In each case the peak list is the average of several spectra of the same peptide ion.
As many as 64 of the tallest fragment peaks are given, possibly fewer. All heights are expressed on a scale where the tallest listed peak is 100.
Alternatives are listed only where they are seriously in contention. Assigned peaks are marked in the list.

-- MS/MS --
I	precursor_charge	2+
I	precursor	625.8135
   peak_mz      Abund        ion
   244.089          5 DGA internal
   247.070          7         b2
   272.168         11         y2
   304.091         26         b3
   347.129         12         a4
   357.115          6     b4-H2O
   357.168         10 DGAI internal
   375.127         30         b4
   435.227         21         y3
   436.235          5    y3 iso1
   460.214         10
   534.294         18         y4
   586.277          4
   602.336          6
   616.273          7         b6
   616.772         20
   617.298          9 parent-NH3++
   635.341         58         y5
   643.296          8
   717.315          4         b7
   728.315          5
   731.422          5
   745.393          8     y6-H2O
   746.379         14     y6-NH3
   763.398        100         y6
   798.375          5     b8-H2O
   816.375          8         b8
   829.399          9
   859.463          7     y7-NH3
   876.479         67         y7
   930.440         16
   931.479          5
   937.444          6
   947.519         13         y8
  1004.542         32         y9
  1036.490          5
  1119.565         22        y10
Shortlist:
1. MDGAIQTVYPR, probability 99%
Mods: none
Calculated monoisotopic mass: 1249.6125 Da
Explained intensity: 84%
Bond coverage: 9 of 10
Stretches of unproven order: P10-R11

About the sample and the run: In terms of species, the sample is from Zea mays. Acquired with CID fragmentation.